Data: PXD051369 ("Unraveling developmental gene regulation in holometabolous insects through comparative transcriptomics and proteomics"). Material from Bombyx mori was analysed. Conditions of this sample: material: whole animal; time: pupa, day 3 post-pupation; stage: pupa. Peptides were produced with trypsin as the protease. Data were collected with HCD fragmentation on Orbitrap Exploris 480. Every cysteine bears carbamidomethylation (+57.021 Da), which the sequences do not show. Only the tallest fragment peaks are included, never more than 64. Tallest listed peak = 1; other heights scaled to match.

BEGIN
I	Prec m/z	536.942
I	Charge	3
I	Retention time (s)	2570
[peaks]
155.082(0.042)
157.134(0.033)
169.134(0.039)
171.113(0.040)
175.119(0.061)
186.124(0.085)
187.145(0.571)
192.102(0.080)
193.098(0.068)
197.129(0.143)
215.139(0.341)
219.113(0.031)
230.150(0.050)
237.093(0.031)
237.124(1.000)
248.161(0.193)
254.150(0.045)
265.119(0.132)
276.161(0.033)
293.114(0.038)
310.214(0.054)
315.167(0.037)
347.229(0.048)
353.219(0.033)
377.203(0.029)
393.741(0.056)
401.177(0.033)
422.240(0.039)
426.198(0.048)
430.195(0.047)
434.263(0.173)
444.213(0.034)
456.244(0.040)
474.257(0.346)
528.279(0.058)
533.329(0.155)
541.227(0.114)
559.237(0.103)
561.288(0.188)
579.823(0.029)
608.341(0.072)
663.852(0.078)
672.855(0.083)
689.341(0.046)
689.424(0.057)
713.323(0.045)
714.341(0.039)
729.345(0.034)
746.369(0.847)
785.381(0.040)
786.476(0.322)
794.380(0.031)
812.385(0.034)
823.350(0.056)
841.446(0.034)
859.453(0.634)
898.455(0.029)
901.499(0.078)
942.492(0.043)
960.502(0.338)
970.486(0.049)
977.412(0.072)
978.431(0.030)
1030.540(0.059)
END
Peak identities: y2 +TK = 248.161; y3 +V = 347.229; y4 +S = 434.263; y5 +V = 533.329; y7 +GV = 689.424; y8 +P = 786.476; y8^2+ = 393.741; y9 +D = 901.499; y10 +E = 1030.540; y11^2+ +K = 579.823; y12^2+ +G = 608.341; y13^2+ +E = 672.855; b2 +TY = 265.119; b7 = 823.350; y2-H2O = 230.150; y13-H2O^2+ = 663.852; a2 = 237.124; PGV internal = 254.150; EGK internal = 315.167; PGVV internal = 353.219; GKED internal = 430.195; EGKE internal = 444.213
First choice: TYEGKEDPGVVSVTK - 99%
Modified residues: none
Elemental formula: C70H113N17O26
Theoretical neutral mass: 1607.8043 Da
Matched intensity: 36%
Bonds covered: 11 of 14
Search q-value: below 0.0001
Species: Bombyx mori
Residues the ladder does not order: T1-Y2, G9-V10, T14-K15
Further peaks fit a co-eluting peptide: ITIGQSPTEK (2+, m/z 537.30): b2 = 215.139; y3 = 377.203; y4 = 474.257; y5 = 561.288; y7 = 746.369; y8 = 859.453; y9 = 960.502